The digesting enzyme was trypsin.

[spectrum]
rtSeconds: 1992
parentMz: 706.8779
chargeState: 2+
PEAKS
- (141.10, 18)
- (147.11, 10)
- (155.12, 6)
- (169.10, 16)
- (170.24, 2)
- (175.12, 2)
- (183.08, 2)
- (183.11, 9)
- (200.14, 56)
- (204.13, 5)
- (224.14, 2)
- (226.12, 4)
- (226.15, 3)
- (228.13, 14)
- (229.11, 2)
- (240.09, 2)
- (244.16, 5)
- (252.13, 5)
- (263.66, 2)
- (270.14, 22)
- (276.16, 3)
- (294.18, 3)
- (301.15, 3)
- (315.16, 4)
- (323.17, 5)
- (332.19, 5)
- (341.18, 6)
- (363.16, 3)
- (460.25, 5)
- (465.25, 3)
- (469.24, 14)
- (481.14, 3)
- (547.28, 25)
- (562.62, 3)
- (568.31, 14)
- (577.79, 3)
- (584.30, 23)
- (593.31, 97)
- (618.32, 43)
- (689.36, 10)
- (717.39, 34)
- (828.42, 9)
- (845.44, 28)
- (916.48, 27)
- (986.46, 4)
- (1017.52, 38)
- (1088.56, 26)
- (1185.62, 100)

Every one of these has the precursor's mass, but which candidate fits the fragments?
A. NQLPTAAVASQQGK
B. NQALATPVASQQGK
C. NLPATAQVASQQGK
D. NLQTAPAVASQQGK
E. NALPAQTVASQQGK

It's C: NLPATAQVASQQGK. Looking at matched b and y ions, we get 7 for A, 7 for B, 15 for C, 10 for D and 8 for E.

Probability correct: 0.99
Fragment assignments:
141.10 → internal-PA-CO
147.11 → y1
169.10 → internal-PA
200.14 → a2
204.13 → y2
228.13 → b2
252.13 → internal-PAT-H2O
270.14 → internal-PAT
301.15 → internal-TAQ
315.16 → y3-NH3
332.19 → y3
341.18 → internal-PATA
460.25 → y4
469.24 → internal-PATAQ
547.28 → y5
568.31 → b6
584.30 → y12-H2O²⁺
593.31 → y12²⁺
618.32 → y6
717.39 → y7
828.42 → y8-NH3
845.44 → y8
916.48 → y9
1017.52 → y10
1088.56 → y11
1185.62 → y12